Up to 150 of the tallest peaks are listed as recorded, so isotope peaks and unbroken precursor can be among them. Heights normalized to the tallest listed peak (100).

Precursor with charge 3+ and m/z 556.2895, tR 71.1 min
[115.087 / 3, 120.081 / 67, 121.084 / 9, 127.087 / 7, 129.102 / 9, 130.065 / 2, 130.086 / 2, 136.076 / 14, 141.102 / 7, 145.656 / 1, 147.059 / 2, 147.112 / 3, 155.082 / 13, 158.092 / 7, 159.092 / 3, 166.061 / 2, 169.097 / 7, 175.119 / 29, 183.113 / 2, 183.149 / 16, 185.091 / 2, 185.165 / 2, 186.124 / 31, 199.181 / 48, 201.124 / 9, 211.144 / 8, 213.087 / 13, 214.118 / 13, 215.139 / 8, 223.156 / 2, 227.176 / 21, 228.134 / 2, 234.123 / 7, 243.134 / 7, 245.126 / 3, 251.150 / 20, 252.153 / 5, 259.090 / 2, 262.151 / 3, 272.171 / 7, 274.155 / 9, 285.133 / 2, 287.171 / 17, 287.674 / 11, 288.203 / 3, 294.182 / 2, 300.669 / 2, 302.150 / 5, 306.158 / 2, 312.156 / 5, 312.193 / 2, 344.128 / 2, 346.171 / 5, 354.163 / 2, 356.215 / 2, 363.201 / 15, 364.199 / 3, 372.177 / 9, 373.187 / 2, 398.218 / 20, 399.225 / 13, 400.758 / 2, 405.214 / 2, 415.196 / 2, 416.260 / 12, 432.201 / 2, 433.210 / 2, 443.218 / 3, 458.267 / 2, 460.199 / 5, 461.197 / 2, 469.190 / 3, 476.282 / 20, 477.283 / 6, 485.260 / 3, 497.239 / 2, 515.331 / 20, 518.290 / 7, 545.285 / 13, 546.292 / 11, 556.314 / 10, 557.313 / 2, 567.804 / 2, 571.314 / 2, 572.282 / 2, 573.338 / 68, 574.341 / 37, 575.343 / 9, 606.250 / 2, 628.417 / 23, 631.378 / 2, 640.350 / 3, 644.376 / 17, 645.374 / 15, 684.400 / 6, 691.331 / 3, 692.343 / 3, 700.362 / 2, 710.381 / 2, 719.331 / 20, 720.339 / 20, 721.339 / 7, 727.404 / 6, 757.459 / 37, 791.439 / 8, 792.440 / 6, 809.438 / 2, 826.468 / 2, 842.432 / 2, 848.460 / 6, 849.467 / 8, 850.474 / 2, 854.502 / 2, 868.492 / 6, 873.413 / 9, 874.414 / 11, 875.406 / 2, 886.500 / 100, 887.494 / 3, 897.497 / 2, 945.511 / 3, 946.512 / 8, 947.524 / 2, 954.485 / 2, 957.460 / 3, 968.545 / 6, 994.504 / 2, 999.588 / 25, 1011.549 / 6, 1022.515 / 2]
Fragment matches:
175.12  y1
306.16  y2
443.22  y3
727.40  y5
364.20  y5 2+
826.47  y6
897.50  y7
1011.55  y8
214.12  b2
158.09  y1-NH3
710.38  y5-NH3
809.44  y6-NH3
186.12  a2
Candidate sequences:
  NVMPDVNAVLK[+43.0058]HMR	0.40

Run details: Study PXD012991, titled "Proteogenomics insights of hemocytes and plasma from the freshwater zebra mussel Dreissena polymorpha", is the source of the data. Derived from Dreissena polymorpha. For digestion, trypsin was used. MS used: Q Exactive.